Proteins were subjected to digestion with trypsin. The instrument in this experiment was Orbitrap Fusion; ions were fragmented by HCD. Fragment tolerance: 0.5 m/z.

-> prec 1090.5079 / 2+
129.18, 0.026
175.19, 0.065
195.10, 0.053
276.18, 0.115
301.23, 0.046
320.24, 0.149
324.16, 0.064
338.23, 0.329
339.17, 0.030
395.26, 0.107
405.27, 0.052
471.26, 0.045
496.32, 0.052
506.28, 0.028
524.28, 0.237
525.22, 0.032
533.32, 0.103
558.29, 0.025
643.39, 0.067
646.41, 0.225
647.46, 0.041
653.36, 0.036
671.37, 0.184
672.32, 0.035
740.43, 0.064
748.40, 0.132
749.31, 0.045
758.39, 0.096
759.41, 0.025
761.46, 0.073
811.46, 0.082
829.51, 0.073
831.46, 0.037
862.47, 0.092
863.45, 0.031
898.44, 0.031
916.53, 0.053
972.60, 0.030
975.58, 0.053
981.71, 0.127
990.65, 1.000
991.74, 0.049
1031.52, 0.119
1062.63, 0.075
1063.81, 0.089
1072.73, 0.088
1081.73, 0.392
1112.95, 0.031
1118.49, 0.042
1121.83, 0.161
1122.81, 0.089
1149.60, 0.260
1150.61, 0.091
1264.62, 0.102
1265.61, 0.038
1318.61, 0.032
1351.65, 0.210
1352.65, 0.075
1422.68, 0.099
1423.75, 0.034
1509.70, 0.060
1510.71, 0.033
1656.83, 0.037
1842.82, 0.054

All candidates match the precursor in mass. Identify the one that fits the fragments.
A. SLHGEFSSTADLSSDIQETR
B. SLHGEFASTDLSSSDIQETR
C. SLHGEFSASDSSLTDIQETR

Candidate C: SLHGEFSASDSSLTDIQETR. Count the b and y ions that match: 16 for A, 16 for B and 27 for C.

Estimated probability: 0.99
Assignments: 175.19 is y(1); 276.18 is y(2); 320.24 is b(3)-18; 338.23 is b(3); 395.26 is b(4); 405.27 is y(3); 496.32 is a(5); 506.28 is b(5)-18; 524.28 is b(5); 525.22 is b(5) 13C; 533.32 is y(4); 643.39 is a(6); 646.41 is y(5); 647.46 is y(5) 13C; 653.36 is b(6)-18; 671.37 is b(6); 672.32 is b(6) 13C; 740.43 is b(7)-18; 758.39 is b(7); 759.41 is b(7) 13C; 761.46 is y(6); 811.46 is b(8)-18; 829.51 is b(8); 862.47 is y(7); 863.45 is y(7) 13C; 898.44 is b(9)-18; 916.53 is b(9); 975.58 is y(8); 981.71 is y(18)-18^2; 990.65 is y(18)^2; 1031.52 is b(10); 1062.63 is y(9); 1081.73 is p-18^2; 1118.49 is b(11); 1149.60 is y(10); 1150.61 is y(10) 13C; 1264.62 is y(11); 1265.61 is y(11) 13C; 1318.61 is b(13); 1351.65 is y(12); 1352.65 is y(12) 13C; 1422.68 is y(13); 1423.75 is y(13) 13C; 1509.70 is y(14); 1510.71 is y(14) 13C; 1656.83 is y(15); 1842.82 is y(17)